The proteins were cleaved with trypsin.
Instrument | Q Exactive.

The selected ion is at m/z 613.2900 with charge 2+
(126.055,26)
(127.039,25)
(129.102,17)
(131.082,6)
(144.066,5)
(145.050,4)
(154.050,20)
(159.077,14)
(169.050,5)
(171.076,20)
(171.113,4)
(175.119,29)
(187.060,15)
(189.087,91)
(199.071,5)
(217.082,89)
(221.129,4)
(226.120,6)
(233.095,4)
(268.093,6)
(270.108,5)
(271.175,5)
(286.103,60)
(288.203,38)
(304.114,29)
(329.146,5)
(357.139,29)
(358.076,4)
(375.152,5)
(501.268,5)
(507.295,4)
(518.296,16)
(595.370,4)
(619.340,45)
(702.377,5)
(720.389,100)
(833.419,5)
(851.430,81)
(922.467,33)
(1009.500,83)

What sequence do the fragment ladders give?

From precursor m/z 613.2900 and charge 2+, the neutral mass comes to 1224.565 Da.

Starting from water plus a proton (19.018), the y series reads from the C-terminus:
y1 175.119: +156.101 = R
y2 288.203: +113.084 = L/I
y4 518.296: +230.093 = a gap (could be E + T, or M + V, in either order)
y5 619.340: +101.044 = T
y6 720.389: +101.049 = T
y7 851.430: +131.041 = M
y8 922.467: +71.037 = A
y9 1009.500: +87.033 = S
From the end of the y ladder to the whole peptide (MH+): 216.07 = a gap (could be D + T, or E + S, in either order)

In the b series, reading runs from the N-terminus and begins at a proton (1.007):
b2 217.082: +216.075 = a gap (could be C + L/I, or D + T, or E + S, in either order)
b3 304.114: +87.032 = S
b4 375.152: +71.038 = A

Combined: {216.075}SAMTT{230.093}LR. These steps give only the mass of each gap. Mass does not tell L from I, so L stands for either.

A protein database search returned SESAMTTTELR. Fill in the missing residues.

SE accounts for the 216.075 gap (calc. 216.075).
TE accounts for the 230.093 gap (calc. 230.090).
The whole peptide comes to 1224.566 Da, against 1224.565 measured.

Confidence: near certain
Peak annotations:
* 175.119 = y1
* 288.203 = y2
* 518.296 = y4
* 619.340 = y5
* 720.389 = y6
* 851.430 = y7
* 922.467 = y8
* 1009.500 = y9
* 217.082 = b2
* 304.114 = b3
* 375.152 = b4
* 271.175 = y2-NH3
* 501.268 = y4-NH3
* 702.377 = y6-H2O
* 833.419 = y7-H2O
* 199.071 = b2-H2O
* 286.103 = b3-H2O
* 357.139 = b4-H2O
* 189.087 = a2
* 131.082 = int(SA-CO)
* 159.077 = int(SA)
* 233.095 = int(MT)